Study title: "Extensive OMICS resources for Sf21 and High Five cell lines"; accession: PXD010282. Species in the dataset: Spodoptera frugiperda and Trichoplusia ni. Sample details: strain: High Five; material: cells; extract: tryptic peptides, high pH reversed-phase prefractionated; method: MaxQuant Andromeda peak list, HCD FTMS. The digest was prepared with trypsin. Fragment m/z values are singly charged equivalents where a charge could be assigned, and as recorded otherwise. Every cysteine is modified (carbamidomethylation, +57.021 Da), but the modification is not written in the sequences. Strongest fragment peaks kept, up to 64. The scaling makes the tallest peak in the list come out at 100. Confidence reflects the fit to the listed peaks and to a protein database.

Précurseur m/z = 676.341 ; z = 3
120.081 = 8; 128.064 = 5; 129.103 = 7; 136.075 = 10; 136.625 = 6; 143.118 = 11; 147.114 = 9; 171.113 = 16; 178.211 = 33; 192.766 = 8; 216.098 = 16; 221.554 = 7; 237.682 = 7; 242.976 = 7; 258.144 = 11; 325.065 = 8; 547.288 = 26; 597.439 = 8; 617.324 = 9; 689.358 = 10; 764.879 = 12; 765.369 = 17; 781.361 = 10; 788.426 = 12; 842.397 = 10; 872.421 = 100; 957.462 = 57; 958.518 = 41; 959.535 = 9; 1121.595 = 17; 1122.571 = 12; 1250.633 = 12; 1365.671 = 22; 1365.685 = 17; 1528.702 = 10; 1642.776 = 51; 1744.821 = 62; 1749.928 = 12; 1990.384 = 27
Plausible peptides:
1) IGITNYDEYGLVREEQK, probability 99%
PTMs: none; Calculated monoisotopic mass: 2026.0007 Da; Share of listed intensity explained: 58%; Bond coverage: 12 of 16; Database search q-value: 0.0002; Neutral mass: 2026.001 Da
Explained peaks: 147.11 is y1, 689.36 is y5, 788.43 is y6, 958.52 is y8, 1121.60 is y9, 1250.63 is y10, 1365.67 is y11, 1528.70 is y12, 764.88 is y12(2+), 1642.78 is y13, 872.42 is y14(2+), 957.46 is y16(2+), 171.11 is b2, 129.10 is y1-H2O, 258.14 is y2-NH3, 143.12 is a2, 216.10 is int(TN), 136.08 is Y immonium